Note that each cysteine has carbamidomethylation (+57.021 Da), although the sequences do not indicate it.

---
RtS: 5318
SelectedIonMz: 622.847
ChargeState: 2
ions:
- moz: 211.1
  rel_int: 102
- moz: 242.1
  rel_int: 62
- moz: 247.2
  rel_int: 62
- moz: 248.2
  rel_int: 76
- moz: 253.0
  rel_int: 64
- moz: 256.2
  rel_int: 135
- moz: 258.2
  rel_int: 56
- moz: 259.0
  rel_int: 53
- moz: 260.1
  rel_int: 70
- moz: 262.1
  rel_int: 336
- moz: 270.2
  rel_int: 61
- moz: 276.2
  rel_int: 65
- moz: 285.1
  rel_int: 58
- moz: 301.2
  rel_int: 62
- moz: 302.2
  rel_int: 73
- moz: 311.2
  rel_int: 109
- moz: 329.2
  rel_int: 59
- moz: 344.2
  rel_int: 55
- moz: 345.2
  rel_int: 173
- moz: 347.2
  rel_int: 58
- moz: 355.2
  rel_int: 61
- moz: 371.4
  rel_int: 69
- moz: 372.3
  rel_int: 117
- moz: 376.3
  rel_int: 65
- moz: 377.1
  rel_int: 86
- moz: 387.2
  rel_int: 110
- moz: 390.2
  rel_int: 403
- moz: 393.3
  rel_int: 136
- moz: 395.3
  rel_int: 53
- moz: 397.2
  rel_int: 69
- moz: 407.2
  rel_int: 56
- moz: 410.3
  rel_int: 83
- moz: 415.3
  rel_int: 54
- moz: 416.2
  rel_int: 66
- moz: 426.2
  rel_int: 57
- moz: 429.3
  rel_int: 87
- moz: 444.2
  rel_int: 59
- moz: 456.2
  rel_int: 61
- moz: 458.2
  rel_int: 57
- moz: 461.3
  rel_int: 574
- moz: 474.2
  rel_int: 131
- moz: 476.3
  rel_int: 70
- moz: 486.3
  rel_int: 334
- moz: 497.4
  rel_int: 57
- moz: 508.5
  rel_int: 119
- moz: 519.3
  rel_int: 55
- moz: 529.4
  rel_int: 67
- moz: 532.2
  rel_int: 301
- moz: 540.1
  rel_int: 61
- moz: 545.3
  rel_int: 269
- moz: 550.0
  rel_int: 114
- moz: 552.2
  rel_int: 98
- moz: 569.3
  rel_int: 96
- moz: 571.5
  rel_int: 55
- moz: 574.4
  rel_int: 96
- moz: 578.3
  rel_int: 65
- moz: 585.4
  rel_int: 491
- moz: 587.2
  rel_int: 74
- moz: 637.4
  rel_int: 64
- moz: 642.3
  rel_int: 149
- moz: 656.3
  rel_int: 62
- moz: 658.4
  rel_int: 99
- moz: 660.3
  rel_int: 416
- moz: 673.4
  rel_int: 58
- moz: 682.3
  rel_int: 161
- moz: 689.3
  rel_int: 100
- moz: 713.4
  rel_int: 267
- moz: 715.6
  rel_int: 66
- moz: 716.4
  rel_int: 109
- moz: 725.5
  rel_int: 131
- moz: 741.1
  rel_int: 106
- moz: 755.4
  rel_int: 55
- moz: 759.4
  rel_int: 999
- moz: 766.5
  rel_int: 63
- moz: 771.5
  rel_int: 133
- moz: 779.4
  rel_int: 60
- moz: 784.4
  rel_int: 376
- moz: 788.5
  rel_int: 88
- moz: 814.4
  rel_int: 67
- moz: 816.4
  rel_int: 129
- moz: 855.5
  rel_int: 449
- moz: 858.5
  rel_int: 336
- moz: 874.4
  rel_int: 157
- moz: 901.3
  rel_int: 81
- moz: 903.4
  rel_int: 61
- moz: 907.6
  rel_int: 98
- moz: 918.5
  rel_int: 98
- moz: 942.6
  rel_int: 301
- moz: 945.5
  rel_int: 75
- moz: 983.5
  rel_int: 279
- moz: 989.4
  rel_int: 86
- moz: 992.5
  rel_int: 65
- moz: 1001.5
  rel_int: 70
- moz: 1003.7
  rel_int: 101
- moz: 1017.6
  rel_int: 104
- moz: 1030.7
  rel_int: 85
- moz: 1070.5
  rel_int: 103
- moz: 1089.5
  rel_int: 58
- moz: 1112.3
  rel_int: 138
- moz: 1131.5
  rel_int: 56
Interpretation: AALMVVQAAQSR
Posterior probability: 0.99
Alternative assignments: -
Chemical formula: C52H93N17O16S
Explained intensity: 48%
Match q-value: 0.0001
Measured neutral mass: 1243.679 Da
Order not fixed by the main ion series: A1-L3
Peak annotations: 262.1 (y2 +SR); 390.2 (y3 +Q); 461.3 (y4 +A); 532.2 (y5 +A); 660.3 (y6 +Q); 759.4 (y7 +V); 858.5 (y8 +V); 989.4 (y9 +M); 256.2 (b3 +AAL); 387.2 (b4 +M); 486.3 (b5 +V); 585.4 (b6 +V); 713.4 (b7 +Q); 784.4 (b8 +A); 855.5 (b9 +A); 983.5 (b10 +Q); 1070.5 (b11 +S); 444.2 (y4-17); 642.3 (y6-18); 766.5 (b8-18); 458.2 (a5)

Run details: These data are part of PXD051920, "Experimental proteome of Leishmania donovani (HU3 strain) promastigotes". Taxonomy: Leishmania donovani. Experimental condition: strain: HU3; material: promastigote cells; time: mid-logarithmic growth phase; medium: RPMI with 10% fetal bovine serum and hemin. Proteins were subjected to digestion with trypsin. The instrument used was LTQ Orbitrap Velos. Fragments were measured at unit resolution, so match them within 0.5 m/z.